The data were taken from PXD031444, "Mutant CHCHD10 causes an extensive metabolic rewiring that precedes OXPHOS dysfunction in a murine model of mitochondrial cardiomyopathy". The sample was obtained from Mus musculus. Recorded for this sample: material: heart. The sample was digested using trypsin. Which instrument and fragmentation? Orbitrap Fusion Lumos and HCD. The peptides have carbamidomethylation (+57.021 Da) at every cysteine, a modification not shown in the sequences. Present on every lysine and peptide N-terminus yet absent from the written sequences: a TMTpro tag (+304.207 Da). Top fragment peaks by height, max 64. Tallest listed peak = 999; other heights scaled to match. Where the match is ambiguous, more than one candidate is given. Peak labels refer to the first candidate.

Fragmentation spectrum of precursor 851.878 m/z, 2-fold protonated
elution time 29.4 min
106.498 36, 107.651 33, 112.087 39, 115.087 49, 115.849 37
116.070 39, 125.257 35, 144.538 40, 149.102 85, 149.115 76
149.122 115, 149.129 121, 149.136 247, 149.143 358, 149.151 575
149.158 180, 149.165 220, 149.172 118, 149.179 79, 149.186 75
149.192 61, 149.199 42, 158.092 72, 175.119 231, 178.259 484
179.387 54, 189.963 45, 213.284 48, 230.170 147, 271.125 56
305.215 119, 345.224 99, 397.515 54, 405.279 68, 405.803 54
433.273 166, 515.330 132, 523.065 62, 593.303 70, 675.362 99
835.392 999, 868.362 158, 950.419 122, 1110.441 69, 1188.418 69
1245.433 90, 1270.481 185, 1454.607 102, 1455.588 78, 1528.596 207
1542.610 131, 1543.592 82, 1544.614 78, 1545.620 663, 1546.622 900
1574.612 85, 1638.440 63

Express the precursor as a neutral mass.
1701.741 Da, which is the difference m/z − 1.00728 multiplied by 2.

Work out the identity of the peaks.
175.12 is y1; 345.22 is y3; 515.33 is y5; 675.36 is y6; 835.39 is y7; 950.42 is y8; 1110.44 is y9; 1270.48 is y10; 433.27 is b1; 593.30 is b2; 868.36 is b4; 1188.42 is b6; 1245.43 is b7; 158.09 is y1-NH3; 405.28 is a1; 112.09 is immonium R-NH3; 305.22 is tag ion

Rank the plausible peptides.
QCCDCCGLGLR (confidence 99%)

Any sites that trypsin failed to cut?
None.

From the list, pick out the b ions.
b1, b2, b4, b6 and b7.

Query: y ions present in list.
y1, y3, y5, y6, y7, y8, y9 and y10.